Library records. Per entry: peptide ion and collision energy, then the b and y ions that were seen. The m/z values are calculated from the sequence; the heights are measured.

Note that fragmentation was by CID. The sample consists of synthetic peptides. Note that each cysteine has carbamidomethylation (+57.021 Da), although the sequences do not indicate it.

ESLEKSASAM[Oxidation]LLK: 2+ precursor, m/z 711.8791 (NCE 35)
pk 260.197 9 [y2]
pk 373.281 5 [y3]
pk 459.209 14 [b4]
pk 482.778 14 [y9^2]
pk 520.316 5 [y4]
pk 547.300 14 [y10^2]
pk 582.284 9 [b11^2]
pk 587.304 5 [b5]
pk 591.353 5 [y5]
pk 603.842 41 [y11^2]
pk 638.826 9 [b12^2]
pk 647.358 32 [y12^2]
pk 674.336 14 [b6]
pk 678.385 32 [y6]
pk 745.373 9 [b7]
pk 749.423 27 [y7]
pk 836.455 100 [y8]
pk 903.442 5 [b9]
pk 964.550 45 [y9]
pk 1050.477 9 [b10]
pk 1093.592 14 [y10]
pk 1163.561 14 [b11]
pk 1276.645 18 [b12]

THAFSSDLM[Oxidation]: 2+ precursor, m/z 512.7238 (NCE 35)
pk 166.053 42 [y1]
pk 239.114 3 [b2]
pk 279.137 14 [y2]
pk 310.151 4 [b3]
pk 394.164 9 [y3]
pk 430.201 6 [b8^2]
pk 457.219 10 [b4]
pk 462.200 2 [y8^2]
pk 481.196 16 [y4]
pk 544.251 6 [b5]
pk 568.228 6 [y5]
pk 631.283 13 [b6]
pk 715.297 3 [y6]
pk 746.310 18 [b7]
pk 786.334 2 [y7]
pk 859.394 100 [b8]

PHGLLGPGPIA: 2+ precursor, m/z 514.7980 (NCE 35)
pk 235.119 5 [b2]
pk 292.140 2 [b3]
pk 300.192 8 [y3]
pk 357.213 4 [y4]
pk 365.206 4 [b8^2]
pk 405.224 13 [b4]
pk 413.732 22 [b9^2]
pk 454.266 24 [y5]
pk 470.274 100 [b10^2]
pk 518.309 1 [b5]
pk 575.330 19 [b6]
pk 624.372 11 [y7]
pk 672.383 3 [b7]
pk 729.404 13 [b8]
pk 794.477 2 [y9]

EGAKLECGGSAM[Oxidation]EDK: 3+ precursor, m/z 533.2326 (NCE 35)
pk 262.140 20 [y2]
pk 348.647 40 [y6^2]
pk 377.158 40 [y7^2]
pk 405.669 40 [y8^2]
pk 485.684 100 [y9^2]
pk 609.255 100 [y5]
pk 696.287 60 [y6]
pk 753.308 60 [y7]
pk 810.330 60 [y8]

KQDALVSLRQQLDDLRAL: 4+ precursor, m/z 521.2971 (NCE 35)
pk 278.658 3 [b5^2]
pk 294.179 3 [y5^2]
pk 328.192 22 [b6^2]
pk 351.693 10 [y6^2]
pk 359.240 11 [y3]
pk 372.188 9 [b3]
pk 380.556 1 [b10^3]
pk 408.235 6 [y7^2]
pk 423.242 31 [b11^3]
pk 428.250 3 [b8^2]
pk 443.225 8 [b4]
pk 460.937 55 [b12^3]
pk 472.324 16 [y4]
pk 476.604 37 [y12^3]
pk 499.279 39 [b13^3]
pk 506.301 14 [b9^2]
pk 509.626 29 [y13^3]
pk 536.293 4 [y9^2]
pk 537.621 7 [b14^3]
pk 556.309 50 [b5]
pk 570.330 4 [b10^2]
pk 571.000 3 [y15^3]
pk 575.316 4 [b15^3]
pk 587.351 36 [y5]
pk 614.344 21 [y10^2]
pk 627.350 9 [b16^3]
pk 634.359 69 [b11^2]
pk 651.029 16 [b17^3]
pk 652.029 7 [y17^3]
pk 655.377 19 [b6]
pk 670.886 21 [y11^2]
pk 690.902 19 [b12^2]
pk 702.378 60 [y6]
pk 714.402 100 [y12^2]
pk 742.409 3 [b7]
pk 748.415 7 [b13^2]
pk 763.936 14 [y13^2]
pk 805.928 5 [b14^2]
pk 815.462 4 [y7]